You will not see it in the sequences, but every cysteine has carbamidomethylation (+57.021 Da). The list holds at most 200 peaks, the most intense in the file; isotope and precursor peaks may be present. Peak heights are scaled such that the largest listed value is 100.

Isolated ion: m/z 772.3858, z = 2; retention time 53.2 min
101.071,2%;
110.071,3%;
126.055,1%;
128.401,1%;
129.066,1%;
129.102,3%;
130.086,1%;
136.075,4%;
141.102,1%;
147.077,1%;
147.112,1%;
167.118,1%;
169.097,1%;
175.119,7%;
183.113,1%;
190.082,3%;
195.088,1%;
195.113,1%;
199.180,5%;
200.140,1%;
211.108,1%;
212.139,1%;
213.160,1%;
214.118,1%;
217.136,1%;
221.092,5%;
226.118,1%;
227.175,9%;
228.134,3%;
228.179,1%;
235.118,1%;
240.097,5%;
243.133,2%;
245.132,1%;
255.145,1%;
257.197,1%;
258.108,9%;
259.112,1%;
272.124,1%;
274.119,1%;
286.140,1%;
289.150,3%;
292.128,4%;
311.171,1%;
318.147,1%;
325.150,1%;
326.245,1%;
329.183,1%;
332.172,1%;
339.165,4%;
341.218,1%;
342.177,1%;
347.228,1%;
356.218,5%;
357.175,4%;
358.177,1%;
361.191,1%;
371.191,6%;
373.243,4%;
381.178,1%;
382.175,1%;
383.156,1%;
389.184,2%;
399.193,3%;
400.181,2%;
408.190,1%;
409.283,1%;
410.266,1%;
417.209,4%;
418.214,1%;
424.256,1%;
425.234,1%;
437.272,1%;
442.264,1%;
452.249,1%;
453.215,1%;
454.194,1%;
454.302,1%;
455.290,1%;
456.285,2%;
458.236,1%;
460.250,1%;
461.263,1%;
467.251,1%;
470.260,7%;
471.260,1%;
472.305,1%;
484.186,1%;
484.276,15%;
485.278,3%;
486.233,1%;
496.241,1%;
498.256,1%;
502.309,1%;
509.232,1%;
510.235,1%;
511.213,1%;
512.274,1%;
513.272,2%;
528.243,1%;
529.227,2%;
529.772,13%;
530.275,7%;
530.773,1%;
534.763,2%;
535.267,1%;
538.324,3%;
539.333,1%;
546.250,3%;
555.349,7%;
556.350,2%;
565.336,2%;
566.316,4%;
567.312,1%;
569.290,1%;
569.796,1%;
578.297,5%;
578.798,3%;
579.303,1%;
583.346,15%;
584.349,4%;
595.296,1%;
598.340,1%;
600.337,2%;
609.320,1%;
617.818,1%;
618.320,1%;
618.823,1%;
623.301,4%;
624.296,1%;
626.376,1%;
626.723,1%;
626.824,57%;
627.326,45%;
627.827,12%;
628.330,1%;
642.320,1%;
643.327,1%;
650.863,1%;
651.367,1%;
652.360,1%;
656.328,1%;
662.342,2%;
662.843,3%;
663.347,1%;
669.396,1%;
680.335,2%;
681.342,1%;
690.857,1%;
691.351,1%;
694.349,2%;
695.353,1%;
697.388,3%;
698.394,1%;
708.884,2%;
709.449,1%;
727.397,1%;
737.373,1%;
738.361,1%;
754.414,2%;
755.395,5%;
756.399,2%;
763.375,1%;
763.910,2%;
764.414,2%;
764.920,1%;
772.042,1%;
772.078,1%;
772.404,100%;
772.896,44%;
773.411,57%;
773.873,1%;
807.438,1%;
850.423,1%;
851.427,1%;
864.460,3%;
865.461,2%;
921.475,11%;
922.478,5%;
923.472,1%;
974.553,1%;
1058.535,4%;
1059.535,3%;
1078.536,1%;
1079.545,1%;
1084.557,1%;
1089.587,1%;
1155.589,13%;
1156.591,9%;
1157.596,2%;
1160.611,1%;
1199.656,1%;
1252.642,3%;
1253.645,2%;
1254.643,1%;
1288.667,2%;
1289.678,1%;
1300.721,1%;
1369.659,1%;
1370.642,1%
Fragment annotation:
mz,ion
175.12,y1
460.25,y4
694.35,y6
807.44,y7
864.46,y8
921.48,y9
1058.54,y10
529.77,y10 2+
1155.59,y11
578.30,y11 2+
1252.64,y12
626.82,y12 2+
662.34,y13 2+
690.86,y14 2+
221.09,b2
292.13,b3
389.18,b4
486.23,b5
850.42,b9
1369.66,b14
569.29,y11-H2O 2+
617.82,y12-H2O 2+
274.12,b3-H2O
458.24,a5
763.38,prec-H2O 2+
101.07,GA-CO internal
129.07,GA internal
141.10,AP-CO internal
167.12,PP-CO internal
169.10,AP internal
195.09,HG internal
195.11,PP internal
226.12,GAP internal
228.13,GGL internal
235.12,PH internal
286.14,GLD internal
332.17,PPH internal
110.07,immonium H
136.08,immonium Y
530.28,y10 2+ iso1
530.77,y10 2+ iso2
569.80,y11-H2O 2+ iso1
578.80,y11 2+ iso1
579.30,y11 2+ iso2
618.32,y12-H2O 2+ iso1
618.82,y12-H2O 2+ iso2
627.33,y12 2+ iso1
627.83,y12 2+ iso2
628.33,y12 2+ iso3
662.84,y13 2+ iso1
663.35,y13 2+ iso2
695.35,y6 iso1
851.43,b9 iso1
865.46,y8 iso1
922.48,y9 iso1
1059.54,y10 iso1
1156.59,y11 iso1
1157.60,y11 iso2
1253.65,y12 iso1
1254.64,y12 iso2
Rank 1: YGAPPHGGLAYGLDR, 0.99
Mods: none
Calculated monoisotopic mass: 1542.7579 Da
Backbone bonds with an ion: 11 of 14
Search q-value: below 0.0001
Order not shown by the fragments: A10-Y11, G12-D14

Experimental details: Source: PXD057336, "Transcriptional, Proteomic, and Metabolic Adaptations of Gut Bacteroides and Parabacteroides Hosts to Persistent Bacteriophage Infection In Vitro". Protease: trypsin. Measured on Orbitrap Exploris 480 (HCD).